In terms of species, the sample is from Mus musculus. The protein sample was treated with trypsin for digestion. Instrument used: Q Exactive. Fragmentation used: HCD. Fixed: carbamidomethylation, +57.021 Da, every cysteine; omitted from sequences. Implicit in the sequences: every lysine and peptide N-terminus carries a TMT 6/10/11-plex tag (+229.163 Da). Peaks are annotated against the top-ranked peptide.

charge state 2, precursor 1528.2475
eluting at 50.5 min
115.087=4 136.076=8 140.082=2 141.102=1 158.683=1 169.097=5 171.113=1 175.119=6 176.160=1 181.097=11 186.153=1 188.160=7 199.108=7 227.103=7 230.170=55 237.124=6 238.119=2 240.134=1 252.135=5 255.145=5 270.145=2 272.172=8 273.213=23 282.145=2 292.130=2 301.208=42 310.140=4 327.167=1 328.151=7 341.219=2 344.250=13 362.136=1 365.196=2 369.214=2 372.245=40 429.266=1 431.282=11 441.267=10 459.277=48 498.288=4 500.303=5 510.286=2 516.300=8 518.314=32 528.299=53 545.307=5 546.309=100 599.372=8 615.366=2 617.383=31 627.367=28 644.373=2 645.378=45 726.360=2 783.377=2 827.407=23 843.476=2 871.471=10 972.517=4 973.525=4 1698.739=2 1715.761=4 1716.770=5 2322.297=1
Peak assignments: 175.119 (y1) | 272.172 (y2) | 726.360 (y5) | 827.407 (y6) | 1715.761 (y15) | 301.208 (b1) | 372.245 (b2) | 459.277 (b3) | 546.309 (b4) | 645.378 (b5) | 871.471 (b7) | 972.517 (b8) | 255.145 (y2-NH3) | 1698.739 (y15-NH3) | 441.267 (b3-H2O) | 528.299 (b4-H2O) | 627.367 (b5-H2O) | 273.213 (a1) | 344.250 (a2) | 431.282 (a3) | 518.314 (a4) | 617.383 (a5) | 843.476 (a7) | 141.102 (int. PA-CO) | 169.097 (int. PA) | 171.113 (int. AV) | 181.097 (int. TP-H2O) | 199.108 (int. TP) | 227.103 (int. PE) | 240.134 (int. PAA) | 252.135 (int. PTA-H2O) | 270.145 (int. PTA) | 292.130 (int. YQ) | 310.140 (int. PET-H2O) | 327.167 (int. PAAS) | 328.151 (int. PET) | 369.214 (int. PTAV) | 136.076 (imm. Y) | 230.170 (intact tag) | 973.525 (b8 iso1) | 1716.770 (y15 iso1)
Ranking:
#1 AASSVPETPTAVPAASSSSWDTYYQPR 0.90
Mods: only the fixed ones; Calculated mass: 3054.4773 Da; Precursor mass error: +1.0 ppm; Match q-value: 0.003; From protein: Phosphatidylserine lipase ABHD16A (Abhd16a, Q9Z1Q2); Neutral mass: 3054.480 Da; Order not fixed by the main ion series: P6-E7, P9-V12, P13-D21, Y23-Q25